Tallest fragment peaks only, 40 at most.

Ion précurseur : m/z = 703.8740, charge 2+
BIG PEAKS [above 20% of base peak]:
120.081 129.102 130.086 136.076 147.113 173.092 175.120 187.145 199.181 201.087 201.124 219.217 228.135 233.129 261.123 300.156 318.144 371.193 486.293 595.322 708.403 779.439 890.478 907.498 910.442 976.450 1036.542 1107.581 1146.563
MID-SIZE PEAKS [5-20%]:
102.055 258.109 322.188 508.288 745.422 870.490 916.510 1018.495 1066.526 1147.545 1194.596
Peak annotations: {"y1+": 175.120, "y2+": 322.188, "y3+": 508.288, "y4+": 595.322, "y5+": 708.403, "y6+": 779.439, "y7+": 907.498, "y8+": 1036.542, "y9+": 1107.581, "b3+": 300.156, "b4+": 371.193, "y7-NH3+": 890.478, "internal AE-CO": 173.092, "internal AE": 201.087, "internal IS": 201.124, "internal EQ": 258.109, "imm E": 102.055, "imm F": 120.081}
Candidate: ADLAEQAISK[Carboxymethyl]FR (moderate, 75%)
Neutral mass: 1405.733 Da

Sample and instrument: The origin of the sample is Drosophila melanogaster. Sample details: material: flight muscle. The protease used was trypsin. Instrument and fragmentation method: Q Exactive HF, HCD.